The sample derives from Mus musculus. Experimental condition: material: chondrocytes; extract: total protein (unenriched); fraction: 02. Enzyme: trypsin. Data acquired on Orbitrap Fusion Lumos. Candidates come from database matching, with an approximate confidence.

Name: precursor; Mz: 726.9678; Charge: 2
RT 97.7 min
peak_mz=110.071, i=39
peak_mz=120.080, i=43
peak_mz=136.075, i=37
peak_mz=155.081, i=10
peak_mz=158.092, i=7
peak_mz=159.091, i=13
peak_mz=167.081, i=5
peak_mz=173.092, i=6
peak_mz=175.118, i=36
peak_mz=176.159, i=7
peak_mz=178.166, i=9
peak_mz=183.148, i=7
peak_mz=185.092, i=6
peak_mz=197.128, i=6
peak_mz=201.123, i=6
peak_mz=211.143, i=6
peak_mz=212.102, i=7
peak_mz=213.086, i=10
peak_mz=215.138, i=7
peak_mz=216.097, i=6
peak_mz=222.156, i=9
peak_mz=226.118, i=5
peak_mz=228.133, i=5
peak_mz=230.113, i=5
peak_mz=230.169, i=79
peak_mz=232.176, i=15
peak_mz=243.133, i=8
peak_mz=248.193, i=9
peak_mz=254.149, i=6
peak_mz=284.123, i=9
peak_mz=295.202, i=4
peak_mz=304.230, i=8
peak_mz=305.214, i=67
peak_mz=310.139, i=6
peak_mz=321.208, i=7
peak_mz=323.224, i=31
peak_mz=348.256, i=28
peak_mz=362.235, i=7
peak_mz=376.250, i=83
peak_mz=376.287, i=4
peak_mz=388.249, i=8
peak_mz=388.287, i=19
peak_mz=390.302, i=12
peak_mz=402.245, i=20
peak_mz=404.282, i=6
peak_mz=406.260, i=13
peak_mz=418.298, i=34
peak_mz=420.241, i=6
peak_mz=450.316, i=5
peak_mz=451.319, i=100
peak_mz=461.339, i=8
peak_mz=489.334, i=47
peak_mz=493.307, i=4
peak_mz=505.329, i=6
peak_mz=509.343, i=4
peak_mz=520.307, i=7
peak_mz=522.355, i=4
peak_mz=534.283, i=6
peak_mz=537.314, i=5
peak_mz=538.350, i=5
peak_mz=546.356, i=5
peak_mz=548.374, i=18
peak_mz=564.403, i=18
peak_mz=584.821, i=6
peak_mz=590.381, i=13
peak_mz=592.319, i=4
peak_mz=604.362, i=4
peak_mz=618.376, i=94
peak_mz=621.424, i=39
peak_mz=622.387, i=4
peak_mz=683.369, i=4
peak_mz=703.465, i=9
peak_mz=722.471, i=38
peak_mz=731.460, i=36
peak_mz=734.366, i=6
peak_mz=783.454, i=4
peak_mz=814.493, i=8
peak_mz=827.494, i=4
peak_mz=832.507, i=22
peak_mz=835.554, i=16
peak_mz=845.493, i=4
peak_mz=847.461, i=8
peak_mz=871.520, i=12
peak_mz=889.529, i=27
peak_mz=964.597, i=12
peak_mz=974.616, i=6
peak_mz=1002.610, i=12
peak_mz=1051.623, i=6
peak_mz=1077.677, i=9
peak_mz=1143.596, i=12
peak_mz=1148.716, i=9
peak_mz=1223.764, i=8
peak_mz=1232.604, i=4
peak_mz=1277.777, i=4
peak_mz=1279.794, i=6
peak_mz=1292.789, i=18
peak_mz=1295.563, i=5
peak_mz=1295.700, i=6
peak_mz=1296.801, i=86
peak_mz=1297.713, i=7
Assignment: (tmtpro)-ALELTGLK(tmtpro)
Posterior probability: 0.99
PTMs: a TMTpro tag on the N-terminus and a TMTpro tag on K8; Precursor error: +0.1 ppm; Cleavages seen: 7 of 7; Protein match: Nucleolin (Ncl, P09405); Location: 365-372; Organism: Mus musculus
Ion assignments: cleaved tag (305.21); a1 (348.26); b1 (376.25); y1 (451.32); a2 (461.34); b2 (489.33); y2 (564.40); a3 (590.38); b3 (618.38); y3 (621.42); a4 (703.47); y4 (722.47); b4 (731.46); b5-H2O (814.49); b5 (832.51); y5 (835.55); b6-H2O (871.52); b6 (889.53); y6 (964.60); a7 (974.62); b7 (1002.61); y7 (1077.68)